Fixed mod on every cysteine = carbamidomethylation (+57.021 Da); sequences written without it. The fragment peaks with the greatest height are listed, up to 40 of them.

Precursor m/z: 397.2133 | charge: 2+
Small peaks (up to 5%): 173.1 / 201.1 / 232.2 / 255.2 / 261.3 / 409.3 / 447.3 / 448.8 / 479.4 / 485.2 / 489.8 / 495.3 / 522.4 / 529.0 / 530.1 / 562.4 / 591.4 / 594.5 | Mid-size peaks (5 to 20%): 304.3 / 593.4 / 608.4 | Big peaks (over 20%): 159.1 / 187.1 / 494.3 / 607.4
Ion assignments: 607.4 y5 | 494.3 y4 | 187.1 b2 | 159.1 a2 | 304.3 y5^2+ | 608.4 y5 isotope | 232.2 y2 | 495.3 y4 isotope | 447.3 b4
Sequence: SVLFDGR (probable, 95%)
Precursor error: -1.2 ppm | Matched intensity: 87% | Backbone bonds with an ion: 4 of 6 | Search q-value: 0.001 | Protein match: DNA-directed RNA polymerase subunit beta (rpoB, Q6MJ09) | Residues: 1247-1253 | Organism: Bdellovibrio bacteriovorus

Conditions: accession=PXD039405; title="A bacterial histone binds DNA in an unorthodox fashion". Recorded for this sample: organism: Bdellovibrio bacteriovorus; material: cells; extract: sucrose gradient top fraction (soluble cytosolic proteins); method: LTQ Orbitrap Velos, CID, 120 min stepped gradient. Digested with trypsin. These are CID spectra. Fragment masses are of low resolution, good to about 0.5 m/z.